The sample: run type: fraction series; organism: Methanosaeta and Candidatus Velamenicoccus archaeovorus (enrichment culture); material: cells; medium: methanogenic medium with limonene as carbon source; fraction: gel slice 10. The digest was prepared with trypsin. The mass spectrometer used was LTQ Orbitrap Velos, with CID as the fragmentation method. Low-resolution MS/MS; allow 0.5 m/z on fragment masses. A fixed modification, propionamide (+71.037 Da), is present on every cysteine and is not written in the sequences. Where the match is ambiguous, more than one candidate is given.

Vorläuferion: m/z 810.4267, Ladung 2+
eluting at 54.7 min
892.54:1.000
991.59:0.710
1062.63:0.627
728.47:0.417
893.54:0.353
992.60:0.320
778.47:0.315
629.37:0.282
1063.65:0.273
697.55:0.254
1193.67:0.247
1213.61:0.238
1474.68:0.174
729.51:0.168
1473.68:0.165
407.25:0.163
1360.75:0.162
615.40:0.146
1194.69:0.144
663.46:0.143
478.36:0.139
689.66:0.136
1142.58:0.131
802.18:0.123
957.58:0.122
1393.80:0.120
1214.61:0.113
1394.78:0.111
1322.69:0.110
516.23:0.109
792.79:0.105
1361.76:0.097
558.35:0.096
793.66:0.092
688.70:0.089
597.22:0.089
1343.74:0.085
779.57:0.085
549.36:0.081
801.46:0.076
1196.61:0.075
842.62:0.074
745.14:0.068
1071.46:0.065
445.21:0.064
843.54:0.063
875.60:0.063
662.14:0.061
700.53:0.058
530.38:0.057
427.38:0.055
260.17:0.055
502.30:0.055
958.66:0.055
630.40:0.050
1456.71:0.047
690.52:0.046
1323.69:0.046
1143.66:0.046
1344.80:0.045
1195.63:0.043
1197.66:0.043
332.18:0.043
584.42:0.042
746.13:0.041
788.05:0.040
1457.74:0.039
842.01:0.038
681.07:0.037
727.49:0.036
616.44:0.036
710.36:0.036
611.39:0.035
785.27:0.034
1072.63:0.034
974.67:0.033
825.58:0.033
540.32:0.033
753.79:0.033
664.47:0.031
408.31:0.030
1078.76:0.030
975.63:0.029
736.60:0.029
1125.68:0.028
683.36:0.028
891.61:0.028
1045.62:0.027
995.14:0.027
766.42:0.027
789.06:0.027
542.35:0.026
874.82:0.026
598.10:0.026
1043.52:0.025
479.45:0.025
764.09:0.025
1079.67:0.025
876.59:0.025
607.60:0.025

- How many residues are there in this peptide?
  15 amino acid residues.

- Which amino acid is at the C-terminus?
  Lysine, written K.

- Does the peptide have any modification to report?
  No.

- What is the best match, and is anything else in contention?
  IIAEMAVNDNAAFLK
Estimated confidence: confident

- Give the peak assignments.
  892.54 = y8, 991.59 = y9, 1062.63 = y10, 728.47 = b7, 893.54 = y8 isotope, 992.60 = y9 isotope, 778.47 = y7, 629.37 = b6, 1063.65 = y10 isotope, 697.55 = y13 2+, 1193.67 = y11, 1213.61 = b12, 1474.68 = b14 isotope, 729.51 = b7 isotope, 1473.68 = b14, 407.25 = y3, 1360.75 = b13, 1194.69 = y11 isotope, 663.46 = y6, 478.36 = y4, 1142.58 = b11, 957.58 = b9, 1393.80 = y13, 1214.61 = b12 isotope, 1394.78 = y13 isotope, 1322.69 = y12, 1361.76 = b13 isotope, 558.35 = b5, 1343.74 = b13-NH3, 779.57 = y7 isotope, 549.36 = y5, 801.46 = parent-H2O 2+, 1196.61 = b12-NH3, 842.62 = b8, 530.38 = a5, 427.38 = b4, 260.17 = y2, 958.66 = b9 isotope, 630.40 = b6 isotope, 1456.71 = b14-NH3, 1323.69 = y12 isotope, 1143.66 = b11 isotope, 1344.80 = b13-NH3 isotope, 1197.66 = b12-NH3 isotope, 1457.74 = b14-NH3 isotope, 710.36 = b7-H2O, 611.39 = b6-H2O, 540.32 = b5-H2O, 664.47 = y6 isotope, 408.31 = y3 isotope, 1125.68 = b11-NH3, 1045.62 = y10-NH3, 479.45 = y4 isotope

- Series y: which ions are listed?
  y2, y3, y4, y5, y6, y7, y8, y9, y10, y11, y12 and y13.

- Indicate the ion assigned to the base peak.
  The peak at m/z 892.54 is assigned to y8, which represents the last 8 residues (NDNAAFLK), charge 1+.

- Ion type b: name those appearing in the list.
  b4, b5, b6, b7, b8, b9, b11, b12, b13 and b14.

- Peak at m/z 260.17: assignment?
  That's y2 at m/z 260.17, in other words the last 2 residues (LK), charge 1+.